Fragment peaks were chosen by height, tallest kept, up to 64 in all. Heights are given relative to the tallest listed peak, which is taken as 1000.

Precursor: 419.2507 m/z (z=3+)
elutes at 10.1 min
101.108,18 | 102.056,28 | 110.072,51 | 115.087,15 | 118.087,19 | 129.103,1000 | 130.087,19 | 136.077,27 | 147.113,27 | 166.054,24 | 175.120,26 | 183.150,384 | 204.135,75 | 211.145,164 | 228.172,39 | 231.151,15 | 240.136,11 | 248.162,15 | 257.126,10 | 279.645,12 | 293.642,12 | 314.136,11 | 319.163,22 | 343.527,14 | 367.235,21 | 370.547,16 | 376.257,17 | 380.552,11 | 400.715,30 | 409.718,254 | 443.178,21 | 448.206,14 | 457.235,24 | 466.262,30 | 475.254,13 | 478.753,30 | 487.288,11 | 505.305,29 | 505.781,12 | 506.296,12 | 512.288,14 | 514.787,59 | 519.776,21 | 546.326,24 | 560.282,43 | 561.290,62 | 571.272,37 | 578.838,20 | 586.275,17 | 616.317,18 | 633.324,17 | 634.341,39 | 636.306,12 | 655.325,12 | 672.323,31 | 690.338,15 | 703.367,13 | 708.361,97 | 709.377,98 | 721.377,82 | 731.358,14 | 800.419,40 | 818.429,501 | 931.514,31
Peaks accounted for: y1-H2O 129.103 | y7 818.429 | y7 2+ 409.718 | b2-NH3 211.145 | y6 721.377 | y9 2+ 514.787 | y7-H2O 800.419 | y5 634.341 | b2 228.172 | int(PSEEK) 571.272 | int(PSEEKT) 672.323 | y8 931.514 | y8 2+ 466.262 | y7-H2O 2+ 400.715 | y4 505.305 | immonium E 102.056 | y1 147.113 | int(PSEE) 443.178 | y10 2+ 578.838 | y1-NH3 130.087 | immonium K 101.108 | y3 376.257 | y2 248.162 | y9 3+ 343.527 | y6-H2O 703.367 | y9-H2O 2+ 505.781 | y4-H2O 487.288 | int(PSE) 314.136
Assignment: VKPLPSEEKTK - 0.99
Mods: none; Elemental formula: C56H98N14O18; Theoretical neutral mass: 1254.7184 Da; Precursor error: +9.5 ppm; Cleavages seen: 10 of 10; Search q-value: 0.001; Source protein: Co-chaperonin GroES (groES, A0A1M6E6F8); Precursor neutral mass: 1254.730 Da; Cleavage: one end was not made by the enzyme

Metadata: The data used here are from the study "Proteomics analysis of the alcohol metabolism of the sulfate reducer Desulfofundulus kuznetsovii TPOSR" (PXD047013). Organism of origin: Desulfofundulus sp. TPOSR. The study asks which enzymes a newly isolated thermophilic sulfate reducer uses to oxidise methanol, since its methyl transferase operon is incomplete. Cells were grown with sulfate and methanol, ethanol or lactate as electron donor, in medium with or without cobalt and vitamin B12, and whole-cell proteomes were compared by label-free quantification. The sample: strain: TPOSR (DSM 110707); genome: GCF_011393055.1; material: cells; treatment: methanol (20 mM) as electron donor; time: mid-exponential phase. Digestion protease: trypsin. These are HCD spectra acquired on Orbitrap Exploris 480.